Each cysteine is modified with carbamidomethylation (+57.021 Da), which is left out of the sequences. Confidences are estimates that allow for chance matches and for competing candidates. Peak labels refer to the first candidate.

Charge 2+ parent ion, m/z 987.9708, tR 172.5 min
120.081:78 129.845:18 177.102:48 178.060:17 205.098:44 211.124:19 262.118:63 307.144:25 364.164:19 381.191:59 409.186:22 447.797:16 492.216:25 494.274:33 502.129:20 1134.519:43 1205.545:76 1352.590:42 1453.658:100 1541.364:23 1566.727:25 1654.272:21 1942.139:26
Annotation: 1134.519 (y10), 1205.545 (y11 +A), 1352.590 (y12 +F), 1453.658 (y13 +T), 1566.727 (y14 +I), 205.098 (b2 +GF), 262.118 (b3 +G), 409.186 (b4 +F), 177.102 (a2), 381.191 (a4), 120.081 (Imm-F)
Call: GFGFITFADENAMNEAIK - high
PTMs: none | Monoisotopic mass: 1973.9193 Da | Error: +3.9 ppm | Explained intensity: 69% | Cleavages seen: 7 of 17 | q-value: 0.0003 | Protein match: RRM domain-containing protein (LOC112284810, A0A2K1KA61)

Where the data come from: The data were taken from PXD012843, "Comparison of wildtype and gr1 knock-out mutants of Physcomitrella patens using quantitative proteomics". Derived from Physcomitrium patens. Experimental condition: material: protonema; treatment: high light; time: 1 h; mixed genotypes: wild type background (plastid roGFP2 sensor line) and gr1 knockout. The digest was prepared with trypsin. MS2 spectra: HCD, acquired on Q Exactive.